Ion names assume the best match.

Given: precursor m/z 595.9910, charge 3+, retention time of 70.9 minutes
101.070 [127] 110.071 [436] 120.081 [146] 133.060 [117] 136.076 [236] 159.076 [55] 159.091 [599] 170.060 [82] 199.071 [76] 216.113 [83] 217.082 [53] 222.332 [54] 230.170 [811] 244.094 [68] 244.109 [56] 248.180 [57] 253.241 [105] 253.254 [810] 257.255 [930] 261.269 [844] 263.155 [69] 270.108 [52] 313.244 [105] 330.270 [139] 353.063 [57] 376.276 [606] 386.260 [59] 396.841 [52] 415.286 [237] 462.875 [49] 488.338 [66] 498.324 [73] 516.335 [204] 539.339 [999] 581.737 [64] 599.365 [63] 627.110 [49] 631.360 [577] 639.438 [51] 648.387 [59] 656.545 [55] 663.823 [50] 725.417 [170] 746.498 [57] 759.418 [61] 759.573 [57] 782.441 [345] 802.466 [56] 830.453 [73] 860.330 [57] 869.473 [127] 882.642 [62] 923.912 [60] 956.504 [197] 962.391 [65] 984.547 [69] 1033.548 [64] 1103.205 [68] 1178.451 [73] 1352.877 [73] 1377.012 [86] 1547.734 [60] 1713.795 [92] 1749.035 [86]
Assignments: 376.276 [y1+] | 539.339 [y2+] | 725.417 [y3+] | 782.441 [y4+] | 869.473 [y5+] | 956.504 [y6+] | 415.286 [b2+] | 516.335 [b3+] | 631.360 [b4+] | 759.418 [b5+] | 830.453 [b6+] | 498.324 [b3-H2O+] | 330.270 [a1+] | 488.338 [a3+] | 802.466 [a6+] | 159.076 [internal-GT] | 199.071 [internal-TD-H2O] | 216.113 [internal-GW-CO] | 217.082 [internal-TD] | 244.094 [internal-DQ] | 244.109 [internal-GW] | 101.070 [Imm-Q] | 136.076 [Imm-Y] | 159.091 [Imm-W] | 230.170 [cleaved tag]
Best candidate: K[+229.1629]GTDQASSGWYK[+229.1629]
Confidence: 98%
Runners-up: none close
Elemental formula: C74[13C]8H126N18[15N]2O24
Calculated monoisotopic mass: 1784.9463 Da
Precursor error: +2.7 ppm
Explained intensity: 53%
Backbone bonds with an ion: 10 of 11
Measured neutral mass: 1784.951 Da

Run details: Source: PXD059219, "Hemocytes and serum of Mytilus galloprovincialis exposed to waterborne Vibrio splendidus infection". Source organism: Mytilus galloprovincialis. The sample: run type: fraction series; material: hemocytes; tmt mix: 5 control and 5 Vibrio splendidus infected pools; fraction: high pH fraction 5. Protein digestion was performed with trypsin. Spectrometer: LTQ Orbitrap Elite.